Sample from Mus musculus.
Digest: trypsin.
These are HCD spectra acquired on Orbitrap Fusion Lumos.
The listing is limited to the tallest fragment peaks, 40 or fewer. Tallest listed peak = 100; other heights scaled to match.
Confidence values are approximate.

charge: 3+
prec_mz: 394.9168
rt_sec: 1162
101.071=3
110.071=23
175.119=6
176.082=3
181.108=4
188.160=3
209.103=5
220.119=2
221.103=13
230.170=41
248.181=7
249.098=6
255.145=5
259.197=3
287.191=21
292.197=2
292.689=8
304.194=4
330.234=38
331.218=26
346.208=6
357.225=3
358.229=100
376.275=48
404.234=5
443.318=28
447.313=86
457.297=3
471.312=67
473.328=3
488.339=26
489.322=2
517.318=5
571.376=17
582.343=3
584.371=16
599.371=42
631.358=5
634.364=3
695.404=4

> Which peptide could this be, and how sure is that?
(+229.16)-GALQHAK(+229.16) (0.99)

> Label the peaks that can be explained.
376.275	y1
447.313	y2
584.371	y3
292.689	y3(2+)
287.191	b1
358.229	b2
471.312	b3
599.371	b4
404.234	b6(2+)
695.404	y4-NH3
582.343	b4-NH3
259.197	a1
330.234	a2
443.318	a3
571.376	a4
181.108	int. HA-CO
209.103	int. HA
101.071	imm. Q
110.071	imm. H
230.170	tag ion

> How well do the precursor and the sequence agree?
With a calculated m/z of 394.9168, the error comes to -0.1 ppm.

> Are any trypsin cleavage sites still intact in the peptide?
None.

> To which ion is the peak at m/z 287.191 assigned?
m/z 287.191 represents b1, namely the first residue (G), charge 1+.

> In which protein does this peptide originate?
Cystathionine gamma-lyase (Cth, Q8VCN5), residues 319 to 325.